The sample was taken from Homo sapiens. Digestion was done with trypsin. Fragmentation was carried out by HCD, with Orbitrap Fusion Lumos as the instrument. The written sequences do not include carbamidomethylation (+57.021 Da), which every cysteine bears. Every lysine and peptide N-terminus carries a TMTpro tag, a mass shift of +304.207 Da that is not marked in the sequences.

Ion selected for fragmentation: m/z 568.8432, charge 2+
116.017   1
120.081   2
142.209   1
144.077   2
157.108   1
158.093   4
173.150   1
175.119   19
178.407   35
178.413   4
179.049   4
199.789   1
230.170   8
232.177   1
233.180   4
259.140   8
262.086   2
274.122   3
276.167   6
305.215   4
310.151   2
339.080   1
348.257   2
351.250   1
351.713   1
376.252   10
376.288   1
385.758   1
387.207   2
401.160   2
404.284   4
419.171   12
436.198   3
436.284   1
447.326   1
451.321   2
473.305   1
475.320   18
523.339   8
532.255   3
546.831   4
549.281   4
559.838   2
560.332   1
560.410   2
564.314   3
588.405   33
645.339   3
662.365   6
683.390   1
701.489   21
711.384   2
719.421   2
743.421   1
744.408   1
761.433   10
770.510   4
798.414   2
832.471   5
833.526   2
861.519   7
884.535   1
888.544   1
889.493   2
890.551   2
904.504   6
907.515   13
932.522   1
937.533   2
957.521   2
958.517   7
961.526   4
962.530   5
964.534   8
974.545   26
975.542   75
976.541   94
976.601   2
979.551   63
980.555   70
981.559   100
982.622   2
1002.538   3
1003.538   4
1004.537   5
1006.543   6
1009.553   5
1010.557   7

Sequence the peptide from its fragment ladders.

Neutral precursor mass: 1135.672 Da, from m/z 568.8432 at charge 2+.

We read the y series from the C-terminus, starting from water plus a proton (19.018):
y1 175.119: +156.101 = R
y2 276.167: +101.048 = T
y3 436.198: +160.031 = C(+57.02)
y4 549.281: +113.083 = L/I
y5 662.365: +113.084 = L/I
y6 761.433: +99.068 = V
Remainder from the last y ion to MH+: 375.25 = A with the terminal +304.21

b series, read from the N-terminus, beginning at a proton (1.007):
b1 376.252: +375.245 = A with the terminal +304.21
b2 475.320: +99.068 = V
b3 588.405: +113.085 = L/I
b4 701.489: +113.084 = L/I
b5 861.519: +160.030 = C(+57.02)
Gap between the last b ion and the whole peptide (MH+, less water): 257.15 = possibly R + T

Calculated mass 1135.671 Da; matched peptide AVLLCTR. The steps do not tell L from I, so the letters chosen there are not shown by the ladders.

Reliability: confident, 99%
Annotated peaks:
  175.119 y1
  276.167 y2
  436.198 y3
  549.281 y4
  662.365 y5
  761.433 y6
  376.252 b1
  475.320 b2
  588.405 b3
  701.489 b4
  861.519 b5
  157.108 y1-H2O
  158.093 y1-NH3
  259.140 y2-NH3
  419.171 y3-NH3
  532.255 y4-NH3
  645.339 y5-NH3
  743.421 y6-H2O
  744.408 y6-NH3
  348.257 a1
  447.326 a2
  560.410 a3
  833.526 a5
  559.838 prec-H2O++
  560.332 prec-NH3++
  387.207 int. LLC
  305.215 whole tag